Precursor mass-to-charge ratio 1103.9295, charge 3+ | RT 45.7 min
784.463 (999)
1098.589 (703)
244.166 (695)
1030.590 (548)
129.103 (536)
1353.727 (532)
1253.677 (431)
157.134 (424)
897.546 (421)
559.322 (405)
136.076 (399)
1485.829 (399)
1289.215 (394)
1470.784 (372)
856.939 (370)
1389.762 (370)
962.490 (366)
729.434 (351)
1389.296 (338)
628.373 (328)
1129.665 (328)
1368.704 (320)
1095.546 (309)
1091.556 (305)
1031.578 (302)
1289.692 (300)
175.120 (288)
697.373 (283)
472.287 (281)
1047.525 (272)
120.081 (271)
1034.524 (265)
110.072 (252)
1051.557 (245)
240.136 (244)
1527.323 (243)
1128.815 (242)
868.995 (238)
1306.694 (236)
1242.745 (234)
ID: KEIYAEATQDLVNVHINEIVTSLAVSPLSR
Certainty: 90%
PTMs: none | Formula: C146H241N39O48 | Theoretical neutral mass: 3308.7616 Da | Precursor error: +1.5 ppm | Intensity explained: 27% | Bond coverage: 9 of 29 | Source protein: Trigger factor (tig, Q72CE9) | Organism: Nitratidesulfovibrio vulgaris | Stretches of unproven order: K1-Q9, D10-I16, N17-E18, T21-L23, A24-V25, P27-S29
Matched peaks:
ion	m/z
imm. H	110.072
imm. Y	136.076
y(1)	175.120
b(2)-H2O	240.136
y(4)	472.287
y(5)	559.322
y(7)	729.434
y(10)	1030.590
b(9)	1034.524
y(11)	1129.665
y(12)	1242.745
y(14)	1485.829

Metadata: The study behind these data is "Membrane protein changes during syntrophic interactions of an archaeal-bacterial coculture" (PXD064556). The study's record names Nitratidesulfovibrio vulgaris str. Hildenborough and Methanococcus maripaludis S2. Experimental condition: material: whole cells; medium: CCMA medium, anaerobic, 37 °C; time: stationary phase. Peptides were produced with trypsin as the protease. MS/MS on Orbitrap Exploris 480, fragmentation by HCD.